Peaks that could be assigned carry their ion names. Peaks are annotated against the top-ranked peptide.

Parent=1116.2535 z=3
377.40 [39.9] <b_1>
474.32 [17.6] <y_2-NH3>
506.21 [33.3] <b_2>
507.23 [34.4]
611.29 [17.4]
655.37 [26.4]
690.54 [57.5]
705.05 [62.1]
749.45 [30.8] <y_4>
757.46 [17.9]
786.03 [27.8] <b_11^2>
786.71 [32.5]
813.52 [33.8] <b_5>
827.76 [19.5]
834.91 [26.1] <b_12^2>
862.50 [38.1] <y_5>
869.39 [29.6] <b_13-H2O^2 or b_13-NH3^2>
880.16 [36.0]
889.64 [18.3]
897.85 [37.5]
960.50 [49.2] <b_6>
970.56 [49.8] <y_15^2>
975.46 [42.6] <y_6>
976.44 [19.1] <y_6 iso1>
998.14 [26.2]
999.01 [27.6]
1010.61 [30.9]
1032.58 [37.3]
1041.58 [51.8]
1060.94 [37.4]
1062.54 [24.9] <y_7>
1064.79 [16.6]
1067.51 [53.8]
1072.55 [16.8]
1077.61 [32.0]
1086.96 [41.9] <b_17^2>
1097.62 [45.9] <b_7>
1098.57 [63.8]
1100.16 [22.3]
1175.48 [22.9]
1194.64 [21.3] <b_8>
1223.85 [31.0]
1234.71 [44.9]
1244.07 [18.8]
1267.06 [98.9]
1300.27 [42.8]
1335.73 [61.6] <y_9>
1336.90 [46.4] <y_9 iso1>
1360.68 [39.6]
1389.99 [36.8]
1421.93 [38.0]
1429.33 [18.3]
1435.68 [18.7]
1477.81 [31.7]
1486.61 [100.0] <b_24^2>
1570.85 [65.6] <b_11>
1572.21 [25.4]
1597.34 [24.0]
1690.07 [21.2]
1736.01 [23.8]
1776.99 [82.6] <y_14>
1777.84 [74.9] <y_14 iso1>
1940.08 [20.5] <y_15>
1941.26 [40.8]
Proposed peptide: [+229.1629]-FEPPLFHPNVYPSGTVC[+57.0215]LSILEEDK[+229.1629], 0.99
Modifications: a TMT 6/10/11-plex tag on the N-terminus, carbamidomethylation on C17 and a TMT 6/10/11-plex tag on K25; Chemical formula: C149[13C]8H238N32[15N]2O44S; Calculated monoisotopic mass: 3345.7361 Da; Error: +0.8 ppm; Share of listed intensity explained: 43%; Cleavages seen: 16 of 24; Species: Homo sapiens

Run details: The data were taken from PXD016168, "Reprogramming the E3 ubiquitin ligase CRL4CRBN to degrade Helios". The biological material was derived from Homo sapiens. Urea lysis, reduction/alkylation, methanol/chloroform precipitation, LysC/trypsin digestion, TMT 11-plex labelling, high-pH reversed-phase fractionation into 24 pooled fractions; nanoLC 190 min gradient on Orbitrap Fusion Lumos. Peptides were generated by digestion with trypsin. Instrument: Orbitrap Fusion Lumos; fragmentation: CID. Low-resolution MS/MS; allow 0.5 m/z on fragment masses.